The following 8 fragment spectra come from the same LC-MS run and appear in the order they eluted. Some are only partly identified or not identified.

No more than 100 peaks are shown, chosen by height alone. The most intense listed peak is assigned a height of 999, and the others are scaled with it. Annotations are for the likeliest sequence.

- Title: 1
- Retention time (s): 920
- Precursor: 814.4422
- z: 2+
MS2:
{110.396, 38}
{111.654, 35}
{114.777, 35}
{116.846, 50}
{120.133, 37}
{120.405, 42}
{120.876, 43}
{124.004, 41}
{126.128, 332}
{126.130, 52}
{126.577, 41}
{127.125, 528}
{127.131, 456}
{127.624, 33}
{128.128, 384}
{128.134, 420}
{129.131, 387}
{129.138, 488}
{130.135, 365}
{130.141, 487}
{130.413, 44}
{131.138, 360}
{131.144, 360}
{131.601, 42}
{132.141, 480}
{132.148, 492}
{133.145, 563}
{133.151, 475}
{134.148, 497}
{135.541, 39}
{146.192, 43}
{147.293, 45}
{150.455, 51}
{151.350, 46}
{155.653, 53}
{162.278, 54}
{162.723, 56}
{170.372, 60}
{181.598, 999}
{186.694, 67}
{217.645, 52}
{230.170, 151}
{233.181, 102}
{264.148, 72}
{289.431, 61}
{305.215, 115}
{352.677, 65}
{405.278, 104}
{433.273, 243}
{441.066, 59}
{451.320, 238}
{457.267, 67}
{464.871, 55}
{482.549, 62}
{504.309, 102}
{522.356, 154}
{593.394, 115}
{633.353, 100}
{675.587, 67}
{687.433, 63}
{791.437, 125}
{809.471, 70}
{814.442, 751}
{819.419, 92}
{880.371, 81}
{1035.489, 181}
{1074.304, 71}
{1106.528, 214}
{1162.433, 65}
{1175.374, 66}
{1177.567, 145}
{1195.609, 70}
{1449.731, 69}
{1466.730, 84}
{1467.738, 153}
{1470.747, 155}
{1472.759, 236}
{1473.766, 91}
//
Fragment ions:
  451.320 y1 +K(+304.21)
  522.356 y2 +A
  593.394 y3 +A
  809.471 y5 +SE
  1195.609 y9
  433.273 b1 +(+304.21)-Q
  504.309 b2 +A
  633.353 b3 +E
  819.419 b5 +S(+27.99)A
  1035.489 b7 +SE
  1106.528 b8 +A
  1177.567 b9 +A
  405.278 a1
  814.442 prec++
  305.215 cleaved tag
  126.128 reporter ion
  126.130 reporter ion
  127.125 reporter ion
  127.131 reporter ion
  128.128 reporter ion
  128.134 reporter ion
  129.131 reporter ion
  129.138 reporter ion
  130.135 reporter ion
  130.141 reporter ion
  131.138 reporter ion
  131.144 reporter ion
  132.141 reporter ion
  132.148 reporter ion
  133.145 reporter ion
  133.151 reporter ion
  134.148 reporter ion
Peptide candidates:
* (+304.21)-QAES(+27.99)ASEAAK(+304.21) | 85%
Explained intensity: 71%; Cleavages seen: 7 of 9; Precursor neutral mass: 1626.870 Da

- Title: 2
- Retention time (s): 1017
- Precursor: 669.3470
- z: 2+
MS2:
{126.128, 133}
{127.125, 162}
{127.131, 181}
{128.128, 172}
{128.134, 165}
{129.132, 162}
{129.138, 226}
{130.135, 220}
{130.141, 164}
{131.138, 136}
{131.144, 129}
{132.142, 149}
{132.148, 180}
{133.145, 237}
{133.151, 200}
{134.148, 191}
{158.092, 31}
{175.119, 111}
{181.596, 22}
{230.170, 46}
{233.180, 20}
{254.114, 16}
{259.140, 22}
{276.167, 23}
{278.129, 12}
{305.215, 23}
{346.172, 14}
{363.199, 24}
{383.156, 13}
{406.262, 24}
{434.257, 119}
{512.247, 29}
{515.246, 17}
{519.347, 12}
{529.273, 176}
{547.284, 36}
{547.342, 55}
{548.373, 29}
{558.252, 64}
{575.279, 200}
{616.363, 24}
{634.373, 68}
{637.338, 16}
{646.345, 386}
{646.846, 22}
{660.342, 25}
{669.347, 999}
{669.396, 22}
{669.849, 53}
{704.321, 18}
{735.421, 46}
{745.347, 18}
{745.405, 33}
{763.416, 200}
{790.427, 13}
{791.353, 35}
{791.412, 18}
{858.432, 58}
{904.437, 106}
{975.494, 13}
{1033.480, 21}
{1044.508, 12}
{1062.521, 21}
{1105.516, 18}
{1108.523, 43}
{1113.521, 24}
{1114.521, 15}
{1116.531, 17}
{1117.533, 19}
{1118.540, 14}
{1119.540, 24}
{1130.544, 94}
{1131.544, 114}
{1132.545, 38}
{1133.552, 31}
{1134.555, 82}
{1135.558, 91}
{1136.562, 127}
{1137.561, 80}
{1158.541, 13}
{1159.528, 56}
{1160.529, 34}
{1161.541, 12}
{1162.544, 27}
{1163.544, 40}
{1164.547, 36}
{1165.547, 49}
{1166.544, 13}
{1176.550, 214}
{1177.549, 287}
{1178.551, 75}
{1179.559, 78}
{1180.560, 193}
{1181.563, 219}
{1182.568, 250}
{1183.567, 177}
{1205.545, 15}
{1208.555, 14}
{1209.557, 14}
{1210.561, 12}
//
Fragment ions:
  175.119 y1 +R
  276.167 y2 +T
  363.199 y3 +S
  575.279 y5 +PS(+27.99)
  704.321 y6 +E
  791.353 y7 +S
  904.437 y8 +L
  434.257 b1 +(+304.21)-E
  547.342 b2 +L
  634.373 b3 +S
  763.416 b4 +E
  975.494 b6 +PS(+27.99)
  1062.521 b7 +S
  158.092 y1-NH3
  259.140 y2-NH3
  346.172 y3-NH3
  558.252 y5-NH3
  616.363 b3-H2O
  745.405 b4-H2O
  1044.508 b7-H2O
  406.262 a1
  519.347 a2
  735.421 a4
  660.342 prec-H2O++
  669.347 prec++
  305.215 cleaved tag
  126.128 reporter ion
  127.125 reporter ion
  127.131 reporter ion
  128.128 reporter ion
  128.134 reporter ion
  129.132 reporter ion
  129.138 reporter ion
  130.135 reporter ion
  130.141 reporter ion
  131.138 reporter ion
  131.144 reporter ion
  132.142 reporter ion
  132.148 reporter ion
  133.145 reporter ion
  133.151 reporter ion
  134.148 reporter ion
  669.849 prec++ M+1
Peptide candidates:
* (+304.21)-ELSEPS(+27.99)STR | 85%
Explained intensity: 59%; Cleavages seen: 7 of 8; Precursor neutral mass: 1336.679 Da

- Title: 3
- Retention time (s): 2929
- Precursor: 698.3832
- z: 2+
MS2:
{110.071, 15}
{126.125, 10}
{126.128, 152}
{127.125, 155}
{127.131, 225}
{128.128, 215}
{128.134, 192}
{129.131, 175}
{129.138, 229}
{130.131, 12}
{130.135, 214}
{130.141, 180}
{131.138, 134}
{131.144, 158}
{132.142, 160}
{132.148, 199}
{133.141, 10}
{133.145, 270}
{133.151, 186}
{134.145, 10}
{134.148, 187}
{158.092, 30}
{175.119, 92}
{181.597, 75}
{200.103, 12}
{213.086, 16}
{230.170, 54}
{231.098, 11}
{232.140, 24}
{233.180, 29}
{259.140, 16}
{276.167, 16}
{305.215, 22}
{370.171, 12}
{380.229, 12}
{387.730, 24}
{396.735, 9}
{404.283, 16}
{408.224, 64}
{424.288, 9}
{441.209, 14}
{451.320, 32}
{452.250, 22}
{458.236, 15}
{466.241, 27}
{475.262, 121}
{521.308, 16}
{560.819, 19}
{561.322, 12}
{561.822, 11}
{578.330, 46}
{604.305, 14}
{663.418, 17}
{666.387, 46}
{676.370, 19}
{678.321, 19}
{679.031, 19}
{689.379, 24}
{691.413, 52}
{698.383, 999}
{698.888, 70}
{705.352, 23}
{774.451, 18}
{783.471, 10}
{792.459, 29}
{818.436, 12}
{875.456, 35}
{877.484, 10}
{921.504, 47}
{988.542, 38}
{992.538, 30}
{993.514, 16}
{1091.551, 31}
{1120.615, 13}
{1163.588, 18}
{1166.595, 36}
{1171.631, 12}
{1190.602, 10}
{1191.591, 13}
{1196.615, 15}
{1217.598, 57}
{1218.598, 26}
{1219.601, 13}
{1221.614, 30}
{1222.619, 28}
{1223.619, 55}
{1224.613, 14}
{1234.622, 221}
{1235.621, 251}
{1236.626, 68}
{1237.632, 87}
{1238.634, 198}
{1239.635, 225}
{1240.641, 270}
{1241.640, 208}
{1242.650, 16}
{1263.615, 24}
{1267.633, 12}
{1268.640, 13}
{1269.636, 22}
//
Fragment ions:
  175.119 y1 +R
  276.167 y2 +T
  475.262 y4 +AQ
  604.305 y5 +E
  705.352 y6 +T
  818.436 y7 +L
  875.456 y8 +G
  988.542 y9 +L
  408.224 b1 +(+304.21)-C
  521.308 b2 +L
  578.330 b3 +G
  691.413 b4 +L
  792.459 b5 +T
  921.504 b6 +E
  992.538 b7 +A
  158.092 y1-NH3
  259.140 y2-NH3
  458.236 y4-NH3
  774.451 b5-H2O
  380.229 a1
  663.418 a4
  689.379 prec-H2O++
  698.383 prec++
  305.215 cleaved tag
  126.125 reporter ion
  126.128 reporter ion
  127.125 reporter ion
  127.131 reporter ion
  128.128 reporter ion
  128.134 reporter ion
  129.131 reporter ion
  129.138 reporter ion
  130.131 reporter ion
  130.135 reporter ion
  130.141 reporter ion
  131.138 reporter ion
  131.144 reporter ion
  132.142 reporter ion
  132.148 reporter ion
  133.141 reporter ion
  133.145 reporter ion
  133.151 reporter ion
  134.145 reporter ion
  134.148 reporter ion
  698.888 prec++ M+1
Peptide candidates:
* (+304.21)-CLGLTEAQTR | 99%
Explained intensity: 66%; Cleavages seen: 9 of 9; Precursor neutral mass: 1394.752 Da

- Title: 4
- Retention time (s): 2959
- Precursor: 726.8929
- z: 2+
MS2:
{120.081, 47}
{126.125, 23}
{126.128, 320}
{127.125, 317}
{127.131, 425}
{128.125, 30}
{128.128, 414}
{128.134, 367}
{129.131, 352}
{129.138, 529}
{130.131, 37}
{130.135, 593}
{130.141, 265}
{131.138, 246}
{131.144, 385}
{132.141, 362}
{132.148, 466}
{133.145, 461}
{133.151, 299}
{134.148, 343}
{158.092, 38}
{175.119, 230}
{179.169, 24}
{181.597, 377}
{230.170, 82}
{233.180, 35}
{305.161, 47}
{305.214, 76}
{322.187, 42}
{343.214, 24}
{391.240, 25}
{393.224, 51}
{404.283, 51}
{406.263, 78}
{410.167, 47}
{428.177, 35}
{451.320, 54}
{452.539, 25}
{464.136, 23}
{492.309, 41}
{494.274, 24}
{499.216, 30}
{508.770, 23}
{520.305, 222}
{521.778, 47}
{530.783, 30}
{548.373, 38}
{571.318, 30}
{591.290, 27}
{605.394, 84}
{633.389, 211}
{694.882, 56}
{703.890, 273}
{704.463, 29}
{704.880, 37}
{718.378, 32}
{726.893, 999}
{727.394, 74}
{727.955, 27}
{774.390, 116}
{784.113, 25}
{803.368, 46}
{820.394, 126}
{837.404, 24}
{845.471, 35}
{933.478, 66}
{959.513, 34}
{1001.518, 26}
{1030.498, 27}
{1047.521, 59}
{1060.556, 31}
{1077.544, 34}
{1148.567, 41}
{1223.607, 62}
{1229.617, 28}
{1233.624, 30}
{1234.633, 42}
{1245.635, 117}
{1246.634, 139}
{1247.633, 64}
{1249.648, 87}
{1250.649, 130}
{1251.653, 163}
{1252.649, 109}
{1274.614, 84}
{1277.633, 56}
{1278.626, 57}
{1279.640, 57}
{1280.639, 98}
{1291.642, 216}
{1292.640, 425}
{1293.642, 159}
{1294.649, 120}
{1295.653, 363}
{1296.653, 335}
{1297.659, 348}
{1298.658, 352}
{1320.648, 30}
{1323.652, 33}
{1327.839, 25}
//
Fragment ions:
  175.119 y1 +R
  322.187 y2 +F
  393.224 y3 +A
  494.274 y4 +T
  820.394 y7 +PS(+27.99)N
  933.478 y8 +L
  1047.521 y9 +N
  406.263 b1 +(+304.21)-T
  520.305 b2 +N
  633.389 b3 +L
  845.471 b5 +PS(+27.99)
  959.513 b6 +N
  1060.556 b7 +T
  158.092 y1-NH3
  305.161 y2-NH3
  591.290 y5-NH3
  803.368 y7-NH3
  1030.498 y9-NH3
  492.309 a2
  605.394 a3
  718.378 prec-NH3++
  726.893 prec++
  428.177 internal PS(+27.99)NT
  499.216 internal PS(+27.99)NTA
  120.081 imm(F)
  305.214 cleaved tag
  126.125 reporter ion
  126.128 reporter ion
  127.125 reporter ion
  127.131 reporter ion
  128.125 reporter ion
  128.128 reporter ion
  128.134 reporter ion
  129.131 reporter ion
  129.138 reporter ion
  130.131 reporter ion
  130.135 reporter ion
  130.141 reporter ion
  131.138 reporter ion
  131.144 reporter ion
  132.141 reporter ion
  132.148 reporter ion
  133.145 reporter ion
  133.151 reporter ion
  134.148 reporter ion
  727.394 prec++ M+1
Peptide candidates:
* (+304.21)-TNLPS(+27.99)NTAFR | 90%
Explained intensity: 63%; Cleavages seen: 8 of 9; Precursor neutral mass: 1451.771 Da

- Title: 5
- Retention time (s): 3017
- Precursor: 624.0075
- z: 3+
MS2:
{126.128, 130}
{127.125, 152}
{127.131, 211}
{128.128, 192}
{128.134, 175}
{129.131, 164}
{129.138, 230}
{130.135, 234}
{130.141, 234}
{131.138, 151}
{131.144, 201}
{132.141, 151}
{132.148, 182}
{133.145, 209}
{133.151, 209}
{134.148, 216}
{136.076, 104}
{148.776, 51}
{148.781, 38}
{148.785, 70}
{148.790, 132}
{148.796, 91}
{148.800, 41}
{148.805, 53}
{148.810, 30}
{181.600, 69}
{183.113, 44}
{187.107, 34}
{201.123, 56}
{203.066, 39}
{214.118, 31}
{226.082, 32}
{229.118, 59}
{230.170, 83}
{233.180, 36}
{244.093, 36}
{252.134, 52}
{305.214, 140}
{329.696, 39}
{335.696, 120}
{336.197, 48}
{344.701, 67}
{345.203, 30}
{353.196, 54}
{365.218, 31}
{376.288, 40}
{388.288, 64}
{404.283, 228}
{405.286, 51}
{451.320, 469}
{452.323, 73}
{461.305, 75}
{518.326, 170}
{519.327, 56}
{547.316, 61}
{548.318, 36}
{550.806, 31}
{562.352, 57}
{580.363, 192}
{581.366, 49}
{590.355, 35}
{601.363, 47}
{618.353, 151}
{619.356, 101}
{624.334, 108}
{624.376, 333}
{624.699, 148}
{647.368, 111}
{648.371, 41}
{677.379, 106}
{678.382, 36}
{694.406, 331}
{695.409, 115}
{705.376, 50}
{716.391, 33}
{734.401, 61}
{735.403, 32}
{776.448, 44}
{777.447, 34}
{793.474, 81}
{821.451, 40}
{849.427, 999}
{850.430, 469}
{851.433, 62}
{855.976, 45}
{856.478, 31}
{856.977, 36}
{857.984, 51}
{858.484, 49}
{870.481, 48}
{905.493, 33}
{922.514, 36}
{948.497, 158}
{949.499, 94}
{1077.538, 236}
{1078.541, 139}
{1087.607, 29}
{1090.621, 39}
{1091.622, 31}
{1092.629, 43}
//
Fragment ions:
  451.320 y1 +K(+304.21)
  580.363 y2 +E
  694.406 y3 +N
  793.474 y4 +V
  922.514 y5 +E
  404.283 b1 +(+304.21)-V
  461.305 b2 +G
  518.326 b3 +G
  647.368 b4 +T(+27.99)
  734.401 b5 +S
  849.427 b6 +D
  948.497 b7 +V
  1077.538 b8 +E
  562.352 y2-H2O
  677.379 y3-NH3
  776.448 y4-NH3
  905.493 y5-NH3
  716.391 b5-H2O
  376.288 a1
  201.123 internal VE-CO
  203.066 internal SD
  214.118 internal VN
  226.082 internal NE-H2O
  229.118 internal VE
  244.093 internal NE
  305.214 cleaved tag
  126.128 reporter ion
  127.125 reporter ion
  127.131 reporter ion
  128.128 reporter ion
  128.134 reporter ion
  129.131 reporter ion
  129.138 reporter ion
  130.135 reporter ion
  130.141 reporter ion
  131.138 reporter ion
  131.144 reporter ion
  132.141 reporter ion
  132.148 reporter ion
  133.145 reporter ion
  133.151 reporter ion
  134.148 reporter ion
  405.286 b1 M+1
  452.323 y1 M+1
  519.327 b3 M+1
  581.366 y2 M+1
  648.371 b4 M+1
  678.382 y3-NH3 M+1
  695.409 y3 M+1
  735.403 b5 M+1
  777.447 y4-NH3 M+1
  850.430 b6 M+1
  851.433 b6 M+2
  949.499 b7 M+1
  1078.541 b8 M+1
Peptide candidates:
* (+304.21)-VGGT(+27.99)SDVEVNEK(+304.21) | 75%
* (+304.21)-VGGTS(+27.99)DVEVNEK(+304.21) | 15%
These differ only in where the modification sits.
Precursor neutral mass: 1869.001 Da

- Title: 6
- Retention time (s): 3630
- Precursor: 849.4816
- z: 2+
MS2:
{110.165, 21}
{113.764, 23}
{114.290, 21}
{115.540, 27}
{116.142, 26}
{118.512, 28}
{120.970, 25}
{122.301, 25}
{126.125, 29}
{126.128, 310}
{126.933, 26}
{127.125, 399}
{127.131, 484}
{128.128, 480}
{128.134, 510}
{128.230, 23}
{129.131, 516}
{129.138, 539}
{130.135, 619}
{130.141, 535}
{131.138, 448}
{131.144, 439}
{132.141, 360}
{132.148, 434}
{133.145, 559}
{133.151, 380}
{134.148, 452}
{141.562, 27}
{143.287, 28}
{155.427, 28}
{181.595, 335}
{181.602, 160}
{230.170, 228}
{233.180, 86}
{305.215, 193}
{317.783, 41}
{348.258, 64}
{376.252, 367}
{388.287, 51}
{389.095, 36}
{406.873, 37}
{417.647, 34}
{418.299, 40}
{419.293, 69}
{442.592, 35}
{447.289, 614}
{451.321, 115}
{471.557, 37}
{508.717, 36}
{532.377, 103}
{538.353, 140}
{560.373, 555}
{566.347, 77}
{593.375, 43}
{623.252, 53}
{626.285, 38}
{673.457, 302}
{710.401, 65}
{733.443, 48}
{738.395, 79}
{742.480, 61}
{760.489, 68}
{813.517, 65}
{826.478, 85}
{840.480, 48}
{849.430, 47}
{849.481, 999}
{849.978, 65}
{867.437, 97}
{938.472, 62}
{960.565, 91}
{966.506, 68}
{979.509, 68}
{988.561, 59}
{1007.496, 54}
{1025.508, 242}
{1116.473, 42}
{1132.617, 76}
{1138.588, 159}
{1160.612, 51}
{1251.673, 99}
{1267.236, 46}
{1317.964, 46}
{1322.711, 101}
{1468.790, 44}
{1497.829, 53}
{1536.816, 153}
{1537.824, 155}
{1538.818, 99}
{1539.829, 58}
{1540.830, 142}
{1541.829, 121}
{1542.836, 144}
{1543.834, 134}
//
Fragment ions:
  451.321 y1 +K(+304.21)
  566.347 y2 +S(+27.99)
  738.395 y4 +GD
  867.437 y5 +E
  938.472 y6 +A
  1025.508 y7 +S
  1138.588 y8 +I
  1251.673 y9 +I
  1322.711 y10 +A
  376.252 b1 +(+304.21)-A
  447.289 b2 +A
  560.373 b3 +I
  673.457 b4 +I
  760.489 b5 +S
  960.565 b7 +AE
  1132.617 b9 +GD
  1007.496 y7-H2O
  742.480 b5-H2O
  813.517 b6-H2O
  348.258 a1
  419.293 a2
  532.377 a3
  840.480 prec-H2O++
  849.481 prec++
  305.215 cleaved tag
  126.125 reporter ion
  126.128 reporter ion
  127.125 reporter ion
  127.131 reporter ion
  128.128 reporter ion
  128.134 reporter ion
  129.131 reporter ion
  129.138 reporter ion
  130.135 reporter ion
  130.141 reporter ion
  131.138 reporter ion
  131.144 reporter ion
  132.141 reporter ion
  132.148 reporter ion
  133.145 reporter ion
  133.151 reporter ion
  134.148 reporter ion
  849.978 prec++ M+1
Peptide candidates:
* (+304.21)-AAIISAEGDS(+27.99)K(+304.21) | 90%
Explained intensity: 78%; Cleavages seen: 9 of 10; Precursor neutral mass: 1696.949 Da

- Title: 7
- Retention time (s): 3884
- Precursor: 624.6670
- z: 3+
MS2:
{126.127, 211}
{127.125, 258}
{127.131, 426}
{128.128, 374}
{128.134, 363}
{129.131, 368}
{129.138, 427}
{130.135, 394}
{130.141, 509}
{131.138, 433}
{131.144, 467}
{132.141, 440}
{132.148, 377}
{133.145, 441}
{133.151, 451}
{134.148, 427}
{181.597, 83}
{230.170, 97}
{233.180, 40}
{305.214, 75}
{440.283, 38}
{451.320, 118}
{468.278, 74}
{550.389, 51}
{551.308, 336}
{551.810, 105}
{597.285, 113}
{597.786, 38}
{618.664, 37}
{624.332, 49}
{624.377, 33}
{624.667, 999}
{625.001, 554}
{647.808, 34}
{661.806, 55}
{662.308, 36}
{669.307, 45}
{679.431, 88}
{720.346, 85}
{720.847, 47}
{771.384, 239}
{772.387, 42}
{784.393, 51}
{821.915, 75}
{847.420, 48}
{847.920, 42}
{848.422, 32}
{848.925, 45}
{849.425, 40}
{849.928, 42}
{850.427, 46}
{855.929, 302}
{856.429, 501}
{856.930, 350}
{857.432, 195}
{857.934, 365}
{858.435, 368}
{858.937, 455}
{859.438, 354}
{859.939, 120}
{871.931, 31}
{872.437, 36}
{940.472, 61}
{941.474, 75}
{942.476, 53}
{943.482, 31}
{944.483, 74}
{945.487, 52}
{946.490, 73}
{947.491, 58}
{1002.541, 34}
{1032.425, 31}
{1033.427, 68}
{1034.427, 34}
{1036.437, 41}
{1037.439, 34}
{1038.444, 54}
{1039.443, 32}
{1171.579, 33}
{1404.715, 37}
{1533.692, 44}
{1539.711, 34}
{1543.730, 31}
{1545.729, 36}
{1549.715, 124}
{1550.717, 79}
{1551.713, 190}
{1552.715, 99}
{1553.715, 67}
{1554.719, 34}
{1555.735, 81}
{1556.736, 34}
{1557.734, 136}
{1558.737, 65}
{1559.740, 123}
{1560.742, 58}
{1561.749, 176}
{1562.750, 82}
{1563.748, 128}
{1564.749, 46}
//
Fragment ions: nothing assigned
Peptide candidates: not identified
Precursor neutral mass: 1870.979 Da

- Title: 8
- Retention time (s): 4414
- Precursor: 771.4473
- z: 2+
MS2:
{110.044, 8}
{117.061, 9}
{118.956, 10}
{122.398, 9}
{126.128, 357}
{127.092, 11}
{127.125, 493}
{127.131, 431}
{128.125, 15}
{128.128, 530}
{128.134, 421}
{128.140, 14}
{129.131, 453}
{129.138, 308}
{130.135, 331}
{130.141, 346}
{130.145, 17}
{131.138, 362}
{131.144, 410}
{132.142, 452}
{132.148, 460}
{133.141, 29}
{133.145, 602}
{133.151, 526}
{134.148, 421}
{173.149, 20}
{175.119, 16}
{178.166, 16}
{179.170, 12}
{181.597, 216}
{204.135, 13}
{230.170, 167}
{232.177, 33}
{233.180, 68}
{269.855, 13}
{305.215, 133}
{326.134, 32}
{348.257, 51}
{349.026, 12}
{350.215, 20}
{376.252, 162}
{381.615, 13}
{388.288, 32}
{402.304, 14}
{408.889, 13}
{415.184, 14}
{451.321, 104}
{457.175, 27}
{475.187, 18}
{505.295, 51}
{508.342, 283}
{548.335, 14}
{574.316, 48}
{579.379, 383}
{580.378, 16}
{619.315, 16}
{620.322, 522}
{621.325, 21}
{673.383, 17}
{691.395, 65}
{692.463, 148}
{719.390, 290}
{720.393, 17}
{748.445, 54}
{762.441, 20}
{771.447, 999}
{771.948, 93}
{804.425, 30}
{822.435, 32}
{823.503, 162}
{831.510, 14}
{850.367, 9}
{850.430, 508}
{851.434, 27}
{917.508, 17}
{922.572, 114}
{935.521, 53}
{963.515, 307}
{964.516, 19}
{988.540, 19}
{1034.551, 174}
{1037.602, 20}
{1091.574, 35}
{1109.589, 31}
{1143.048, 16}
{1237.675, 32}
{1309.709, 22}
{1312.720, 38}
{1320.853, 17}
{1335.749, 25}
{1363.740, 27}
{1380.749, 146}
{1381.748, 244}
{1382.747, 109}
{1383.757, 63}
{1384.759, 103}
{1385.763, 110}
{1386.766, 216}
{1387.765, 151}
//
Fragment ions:
  451.321 y1 +K(+304.21)
  508.342 y2 +G
  579.379 y3 +A
  692.463 y4 +I
  823.503 y5 +M
  922.572 y6 +V
  1037.602 y7 +D
  376.252 b1 +(+304.21)-A
  505.295 b2 +T(+27.99)
  620.322 b3 +D
  719.390 b4 +V
  850.430 b5 +M
  963.515 b6 +I
  1034.551 b7 +A
  1091.574 b8 +G
  348.257 a1
  691.395 a4
  822.435 a5
  935.521 a6
  762.441 prec-H2O++
  771.447 prec++
  475.187 internal T(+27.99)DVM
  305.215 cleaved tag
  126.128 reporter ion
  127.125 reporter ion
  127.131 reporter ion
  128.125 reporter ion
  128.128 reporter ion
  128.134 reporter ion
  128.140 reporter ion
  129.131 reporter ion
  129.138 reporter ion
  130.135 reporter ion
  130.141 reporter ion
  130.145 reporter ion
  131.138 reporter ion
  131.144 reporter ion
  132.142 reporter ion
  132.148 reporter ion
  133.141 reporter ion
  133.145 reporter ion
  133.151 reporter ion
  134.148 reporter ion
  580.378 y3 M+1
  621.325 b3 M+1
  720.393 b4 M+1
  771.948 prec++ M+1
  851.434 b5 M+1
  964.516 b6 M+1
Peptide candidates:
* (+304.21)-AT(+27.99)DVMIAGK(+304.21) | 90%
Explained intensity: 83%; Cleavages seen: 8 of 8; Precursor neutral mass: 1540.880 Da

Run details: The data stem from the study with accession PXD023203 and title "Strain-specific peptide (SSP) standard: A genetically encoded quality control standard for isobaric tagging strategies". Species: Mus musculus. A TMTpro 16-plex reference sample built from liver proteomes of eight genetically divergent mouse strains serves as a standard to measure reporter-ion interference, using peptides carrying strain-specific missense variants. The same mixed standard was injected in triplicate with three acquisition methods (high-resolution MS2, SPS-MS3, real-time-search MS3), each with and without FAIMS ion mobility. The sample: material: liver; mixed channels: liver from 8 mouse strains (129S1/SvImJ, A/J, C57BL/6J, CAST/EiJ, NOD/ShiLtJ, NZO/HlLtJ, PWK/PhJ, WSB/EiJ). Proteins were cut into peptides with trypsin. Data were collected with HCD fragmentation on Orbitrap Eclipse.